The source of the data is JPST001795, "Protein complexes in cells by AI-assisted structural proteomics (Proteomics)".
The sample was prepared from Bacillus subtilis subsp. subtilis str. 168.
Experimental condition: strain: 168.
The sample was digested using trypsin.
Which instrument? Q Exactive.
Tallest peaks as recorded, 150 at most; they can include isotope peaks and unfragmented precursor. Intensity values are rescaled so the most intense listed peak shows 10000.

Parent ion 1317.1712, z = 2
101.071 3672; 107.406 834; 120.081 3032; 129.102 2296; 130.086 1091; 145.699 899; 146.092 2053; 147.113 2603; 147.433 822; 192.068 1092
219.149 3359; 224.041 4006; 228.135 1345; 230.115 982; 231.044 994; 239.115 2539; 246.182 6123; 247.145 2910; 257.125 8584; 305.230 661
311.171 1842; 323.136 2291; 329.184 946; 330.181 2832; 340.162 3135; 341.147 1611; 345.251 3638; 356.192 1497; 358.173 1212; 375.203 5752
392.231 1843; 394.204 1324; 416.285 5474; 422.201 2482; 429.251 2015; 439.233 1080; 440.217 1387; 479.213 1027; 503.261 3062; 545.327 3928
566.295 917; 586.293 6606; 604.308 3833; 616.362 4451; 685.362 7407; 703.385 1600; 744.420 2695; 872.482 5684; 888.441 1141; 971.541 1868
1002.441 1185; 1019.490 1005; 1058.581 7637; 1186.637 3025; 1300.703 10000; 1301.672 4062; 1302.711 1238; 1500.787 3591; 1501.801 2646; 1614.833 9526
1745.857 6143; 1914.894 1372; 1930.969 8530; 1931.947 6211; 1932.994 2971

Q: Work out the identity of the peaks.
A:
mz,ion
147.113,y1 +K
246.182,y2 +V
345.251,y3 +V
416.285,y4 +A
545.327,y5 +E
616.362,y6 +A
744.420,y7 +Q
872.482,y8 +Q
971.541,y9 +V
1058.581,y10 +S
1186.637,y11 +Q
1300.703,y12 +N
1500.787,y14 +SI
1614.833,y15 +N
1745.857,y16 +M
1930.969,y18 +GQ
247.145,b2 +FV
375.203,b3 +Q
503.261,b4 +Q
604.308,b5 +T
703.385,b6 +V
888.441,b8 +GQ
1019.490,b9 +M
129.102,y1-H2O
130.086,y1-NH3
358.173,b3-NH3
586.293,b5-H2O
685.362,b6-H2O
219.149,a2
228.135,internal VQ
230.115,internal QT
257.125,internal QQ
356.192,internal VQQ
101.071,Imm-Q
120.081,Imm-F
1501.801,y14 13C

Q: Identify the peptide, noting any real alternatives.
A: FVQQTVGQMNSINQSVQQAEAVVK
Probability: 99%

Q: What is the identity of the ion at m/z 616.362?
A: Identity of m/z 616.362: y6 - the last 6 residues (AEAVVK), charge 1+.

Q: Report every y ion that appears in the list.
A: y1, y2, y3, y4, y5, y6, y7, y8, y9, y10, y11, y12, y14, y15, y16 and y18.